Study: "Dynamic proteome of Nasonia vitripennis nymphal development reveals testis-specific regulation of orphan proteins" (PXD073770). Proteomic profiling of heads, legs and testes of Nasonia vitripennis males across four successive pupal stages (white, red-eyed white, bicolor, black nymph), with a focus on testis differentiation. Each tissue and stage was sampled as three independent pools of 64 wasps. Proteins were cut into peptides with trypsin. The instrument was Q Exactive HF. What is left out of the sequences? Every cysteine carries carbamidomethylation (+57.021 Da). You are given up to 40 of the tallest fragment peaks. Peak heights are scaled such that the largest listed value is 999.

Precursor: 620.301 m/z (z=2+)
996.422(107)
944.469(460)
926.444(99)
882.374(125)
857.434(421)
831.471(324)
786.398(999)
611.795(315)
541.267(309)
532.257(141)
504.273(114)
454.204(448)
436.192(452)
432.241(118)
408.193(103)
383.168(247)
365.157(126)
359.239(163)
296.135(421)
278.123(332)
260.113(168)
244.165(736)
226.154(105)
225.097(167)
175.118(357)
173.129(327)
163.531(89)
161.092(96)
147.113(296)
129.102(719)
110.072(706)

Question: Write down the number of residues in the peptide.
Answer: It contains 13 residues.

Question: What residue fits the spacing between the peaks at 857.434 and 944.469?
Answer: That is a gap of 87.035, so it matches serine (S) (residue mass 87.032).

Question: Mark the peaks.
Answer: 147.11 [y1+ +K], 244.17 [y2+ +P], 432.24 [y4+ +ST], 786.40 [y8+], 857.43 [y9+ +A], 944.47 [y10+ +S], 541.27 [y11++ +H], 296.14 [b3+ +ASH], 383.17 [b4+ +S], 454.20 [b5+ +A], 129.10 [y1-H2O+], 226.15 [y2-H2O+], 532.26 [y11-H2O++], 278.12 [b3-H2O+], 365.16 [b4-H2O+], 436.19 [b5-H2O+], 225.10 [internal SH], 110.07 [imm. H]

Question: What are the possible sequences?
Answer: ASHSAPAADSTPK
Match probability: 0.99
Close rivals: none found

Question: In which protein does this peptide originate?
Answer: Rab-GAP TBC domain-containing protein (A0A7M7H617), residues 641 to 653 (not unique: other genes encoding it, 8).